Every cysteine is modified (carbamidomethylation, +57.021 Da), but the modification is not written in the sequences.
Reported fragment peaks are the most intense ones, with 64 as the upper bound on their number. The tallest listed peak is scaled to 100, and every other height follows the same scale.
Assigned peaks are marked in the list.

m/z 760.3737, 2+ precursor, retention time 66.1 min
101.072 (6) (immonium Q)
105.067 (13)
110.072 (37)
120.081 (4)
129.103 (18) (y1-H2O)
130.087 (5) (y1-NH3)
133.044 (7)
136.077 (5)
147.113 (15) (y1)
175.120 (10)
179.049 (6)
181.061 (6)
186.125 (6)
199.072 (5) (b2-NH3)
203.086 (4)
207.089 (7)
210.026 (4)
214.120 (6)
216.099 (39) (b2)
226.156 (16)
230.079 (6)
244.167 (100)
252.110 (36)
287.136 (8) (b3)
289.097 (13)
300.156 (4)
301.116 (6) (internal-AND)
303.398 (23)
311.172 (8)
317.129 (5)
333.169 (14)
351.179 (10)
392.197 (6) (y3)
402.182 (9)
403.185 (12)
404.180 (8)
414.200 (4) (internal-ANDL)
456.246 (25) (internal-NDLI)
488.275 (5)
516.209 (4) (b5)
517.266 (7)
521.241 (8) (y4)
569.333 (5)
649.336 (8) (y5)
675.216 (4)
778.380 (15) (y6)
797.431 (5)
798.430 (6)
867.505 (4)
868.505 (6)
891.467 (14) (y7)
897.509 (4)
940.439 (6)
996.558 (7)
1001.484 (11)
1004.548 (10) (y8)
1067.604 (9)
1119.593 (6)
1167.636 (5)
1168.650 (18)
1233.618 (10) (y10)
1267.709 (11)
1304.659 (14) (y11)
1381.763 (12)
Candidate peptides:
1. SQANDLIEKENMK: fairly confident
Modifications: none
Formula: C62H106N18O24S
Precursor mass error: -1.3 ppm
Backbone bonds with an ion: 9 of 12
Organism: Drosophila melanogaster
Measured neutral mass: 1518.733 Da

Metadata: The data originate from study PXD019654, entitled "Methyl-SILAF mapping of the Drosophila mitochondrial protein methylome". organism=Drosophila melanogaster. Proteins were digested with trypsin. For these spectra the fragmentation method was HCD.